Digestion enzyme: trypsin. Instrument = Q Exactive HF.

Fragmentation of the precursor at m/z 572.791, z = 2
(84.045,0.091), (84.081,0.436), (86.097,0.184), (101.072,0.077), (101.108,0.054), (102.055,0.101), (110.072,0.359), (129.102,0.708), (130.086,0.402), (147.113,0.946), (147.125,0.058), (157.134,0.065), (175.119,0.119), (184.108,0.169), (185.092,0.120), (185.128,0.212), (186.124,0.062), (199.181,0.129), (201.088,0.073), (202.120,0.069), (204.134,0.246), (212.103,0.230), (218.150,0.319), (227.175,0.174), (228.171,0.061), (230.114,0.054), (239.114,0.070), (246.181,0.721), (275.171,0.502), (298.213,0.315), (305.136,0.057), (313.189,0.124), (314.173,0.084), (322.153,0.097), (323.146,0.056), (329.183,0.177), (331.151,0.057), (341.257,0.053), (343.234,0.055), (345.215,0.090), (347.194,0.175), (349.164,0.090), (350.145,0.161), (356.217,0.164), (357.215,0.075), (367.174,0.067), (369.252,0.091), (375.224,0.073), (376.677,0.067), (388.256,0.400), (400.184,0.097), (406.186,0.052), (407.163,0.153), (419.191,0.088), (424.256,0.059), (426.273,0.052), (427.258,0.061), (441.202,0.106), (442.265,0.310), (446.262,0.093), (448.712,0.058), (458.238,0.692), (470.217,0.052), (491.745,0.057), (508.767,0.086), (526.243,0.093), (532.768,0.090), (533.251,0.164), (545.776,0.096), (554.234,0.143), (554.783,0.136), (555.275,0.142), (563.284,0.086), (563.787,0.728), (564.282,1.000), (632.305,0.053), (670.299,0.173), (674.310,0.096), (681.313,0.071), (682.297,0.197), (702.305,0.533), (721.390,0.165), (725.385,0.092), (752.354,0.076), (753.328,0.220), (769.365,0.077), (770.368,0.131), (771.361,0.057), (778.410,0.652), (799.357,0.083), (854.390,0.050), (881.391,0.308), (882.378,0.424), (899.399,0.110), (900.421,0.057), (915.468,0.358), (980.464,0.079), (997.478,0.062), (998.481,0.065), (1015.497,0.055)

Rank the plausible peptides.
1) QTHGFQAEVK	99%

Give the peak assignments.
  564.282 precursor-NH3^2
  147.113 y1
  563.787 precursor-H2O^2
  246.181 y2
  129.102 y1-H2O
  458.238 y8^2
  778.410 y7
  84.081 Imm-K-NH3
  882.378 b8-NH3
  130.086 y1-NH3
  110.072 Imm-H
  915.468 y8
  881.391 b8-H2O
  212.103 b2-H2O
  753.328 b7-NH3
  682.297 b6-NH3
  721.390 y6
  350.145 b3-NH3
  407.163 b4-NH3
  554.234 b5-NH3
  899.399 b8
  441.202 b8-H2O^2
  102.055 Imm-E
  446.262 y4
  84.045 Imm-E-H2O
  349.164 b3-H2O
  508.767 y9^2
  980.464 b9-H2O
  101.072 a1
  752.354 b7-H2O
  357.215 y3-H2O
  375.224 y3
  201.088 int. AE
  681.313 b6-H2O
  239.114 int. TH
  202.120 a2
  376.677 b7-H2O^2
  367.174 b3
  228.171 y2-H2O
  101.108 Imm-K
  230.114 b2
  470.217 int. HGFQ
  406.186 b4-H2O

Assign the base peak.
The peak at m/z 564.282 is precursor-NH3^2: the whole peptide after loss of ammonia.

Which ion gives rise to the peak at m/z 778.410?
At m/z 778.410 the ion is y7, which denotes the last 7 residues (GFQAEVK), charge 1+.

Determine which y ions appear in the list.
y1, y2, y3, y4, y6, y7, y8 and y9.

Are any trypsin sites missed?
None were missed.